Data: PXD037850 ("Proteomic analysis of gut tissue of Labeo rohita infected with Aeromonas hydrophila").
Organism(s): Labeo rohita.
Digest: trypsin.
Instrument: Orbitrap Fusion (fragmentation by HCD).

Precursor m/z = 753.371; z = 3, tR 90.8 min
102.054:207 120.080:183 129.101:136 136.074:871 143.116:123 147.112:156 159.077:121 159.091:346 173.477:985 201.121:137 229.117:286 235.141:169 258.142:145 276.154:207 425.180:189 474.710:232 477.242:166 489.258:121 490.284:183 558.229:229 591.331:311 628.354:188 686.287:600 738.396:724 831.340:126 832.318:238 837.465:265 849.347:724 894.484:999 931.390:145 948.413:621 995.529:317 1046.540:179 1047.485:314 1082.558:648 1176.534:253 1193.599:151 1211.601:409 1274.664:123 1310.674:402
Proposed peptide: WGDAGAQYVVESTGVFTTIEK
Confidence in the match: 0.99
Lower-ranked matches: -
Mods: none; Calculated monoisotopic mass: 2257.0903 Da; Backbone bonds with an ion: 14 of 20; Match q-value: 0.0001; Observed mass: 2257.091 Da; Order taken from the database: W1-A6, T18-I19
Fragment matches: {"102.054": "immonium E", "120.080": "immonium F", "129.101": "y1-H2O", "136.074": "immonium Y", "147.112": "y1", "159.077": "int. TG", "159.091": "immonium W", "201.121": "int. VE-CO", "229.117": "int. VE", "258.142": "y2-H2O", "276.154": "y2", "489.258": "y9-H2O++", "490.284": "y4", "558.229": "b6", "591.331": "y5", "686.287": "b7", "738.396": "y6", "831.340": "b8-H2O", "832.318": "b8-NH3", "837.465": "y7", "849.347": "b8", "894.484": "y8", "931.390": "b9-NH3", "948.413": "b9", "995.529": "y9", "1047.485": "b10", "1082.558": "y10", "1176.534": "b11", "1193.599": "y11-H2O", "1211.601": "y11", "1310.674": "y12"}